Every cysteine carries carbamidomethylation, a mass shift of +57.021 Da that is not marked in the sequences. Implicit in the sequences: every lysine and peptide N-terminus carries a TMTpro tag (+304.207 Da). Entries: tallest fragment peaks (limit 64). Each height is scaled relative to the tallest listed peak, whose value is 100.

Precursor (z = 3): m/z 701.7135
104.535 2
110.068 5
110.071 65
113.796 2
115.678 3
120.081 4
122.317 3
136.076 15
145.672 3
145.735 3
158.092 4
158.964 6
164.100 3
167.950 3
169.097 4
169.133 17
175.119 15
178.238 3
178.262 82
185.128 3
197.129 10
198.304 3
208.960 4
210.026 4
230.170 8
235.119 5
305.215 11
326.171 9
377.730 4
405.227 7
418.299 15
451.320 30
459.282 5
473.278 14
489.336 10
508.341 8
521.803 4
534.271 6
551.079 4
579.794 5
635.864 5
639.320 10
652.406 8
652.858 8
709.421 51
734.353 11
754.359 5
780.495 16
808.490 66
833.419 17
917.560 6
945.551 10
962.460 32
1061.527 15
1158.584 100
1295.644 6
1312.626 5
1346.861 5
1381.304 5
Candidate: LAYGVHPVEVAEEVMR (99%)
Modified residues: only the fixed ones | Formula: C88[13C]7H152N22[15N]2O27S | Calculated mass: 2102.1155 Da | Share of listed intensity explained: 71% | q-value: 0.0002 | Source protein: Dehydrogenase/reductase SDR family member 7C (Dhrs7c, Q8CHS7) | Location: 248-263 | Species: Mus musculus | Stretches of unproven order: A11-E12, V14-M15
Fragment annotation:
104.535 2 none
110.068 5 none
110.071 65 immonium H
113.796 2 none
115.678 3 none
120.081 4 none
122.317 3 none
136.076 15 immonium Y
145.672 3 none
145.735 3 none
158.092 4 y1-NH3+
158.964 6 none
164.100 3 none
167.950 3 none
169.097 4 none
169.133 17 internal PV-CO
175.119 15 y1+
178.238 3 none
178.262 82 none
185.128 3 none
197.129 10 internal PV
198.304 3 none
208.960 4 none
210.026 4 none
230.170 8 none
235.119 5 internal HP
305.215 11 whole tag
326.171 9 internal PVE
377.730 4 none
405.227 7 y3+
418.299 15 b1+
451.320 30 none
459.282 5 none
473.278 14 b6++
489.336 10 b2+
508.341 8 none
521.803 4 b7++
534.271 6 y4+
551.079 4 none
579.794 5 y10++
635.864 5 b9++
639.320 10 y11-H2O++
652.406 8 b3+
652.858 8 none
709.421 51 b4+
734.353 11 y6+
754.359 5 none
780.495 16 a5+
808.490 66 b5+
833.419 17 y7+
917.560 6 a6+
945.551 10 b6+
962.460 32 y8+
1061.527 15 y9+
1158.584 100 y10+
1295.644 6 y11+
1312.626 5 none
1346.861 5 none
1381.304 5 none

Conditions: The sample analysed here came from Mus musculus. Sample conditions: material: heart. Cleaved with trypsin. The instrument was Orbitrap Fusion Lumos, and the fragmentation method was HCD.